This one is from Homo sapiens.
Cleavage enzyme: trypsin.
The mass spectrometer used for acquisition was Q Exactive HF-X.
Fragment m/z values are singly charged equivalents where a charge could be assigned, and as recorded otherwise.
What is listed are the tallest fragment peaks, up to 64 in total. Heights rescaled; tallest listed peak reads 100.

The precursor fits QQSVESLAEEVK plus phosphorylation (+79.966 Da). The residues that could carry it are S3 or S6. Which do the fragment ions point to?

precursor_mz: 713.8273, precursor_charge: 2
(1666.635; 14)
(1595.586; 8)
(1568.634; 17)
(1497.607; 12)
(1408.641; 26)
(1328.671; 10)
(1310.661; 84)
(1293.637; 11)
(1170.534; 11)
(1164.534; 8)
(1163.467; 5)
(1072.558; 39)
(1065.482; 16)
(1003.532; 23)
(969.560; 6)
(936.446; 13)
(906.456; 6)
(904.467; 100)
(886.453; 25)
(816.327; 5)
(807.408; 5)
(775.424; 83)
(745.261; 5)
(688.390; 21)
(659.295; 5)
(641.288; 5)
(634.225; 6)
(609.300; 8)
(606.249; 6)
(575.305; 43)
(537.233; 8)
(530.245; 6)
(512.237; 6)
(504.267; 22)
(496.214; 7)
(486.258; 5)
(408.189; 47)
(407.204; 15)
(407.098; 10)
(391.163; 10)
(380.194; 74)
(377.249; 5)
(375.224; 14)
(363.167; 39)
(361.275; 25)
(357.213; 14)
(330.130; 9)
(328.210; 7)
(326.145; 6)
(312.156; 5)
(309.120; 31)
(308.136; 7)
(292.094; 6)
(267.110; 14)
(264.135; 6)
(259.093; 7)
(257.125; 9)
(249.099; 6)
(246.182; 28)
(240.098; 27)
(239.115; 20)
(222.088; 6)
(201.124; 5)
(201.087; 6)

Site: S3. Peptide: QQS(+79.97)VESLAEEVK. The fragment evidence, y7 at 775.424, y8 at 904.467 and y9 at 1003.532, agrees with S3 but not with S6.

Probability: 0.99
Peak annotations:
201.09  int. AE
201.12  int. SL
239.12  b2-H2O
240.10  b2-NH3
246.18  y2
257.13  b2
259.09  int. EE
326.15  b3-H3PO4
330.13  int. AEE
357.21  y3-H2O
375.22  y3
407.10  b3-NH3
486.26  y4-H2O
504.27  y4
575.31  y5
634.23  b5-H2O
641.29  b6-H3PO4
688.39  y6
775.42  y7
886.45  y8-H2O
904.47  y8
1003.53  y9
1072.56  y10-H3PO4
1163.47  b10-H2O
1170.53  y10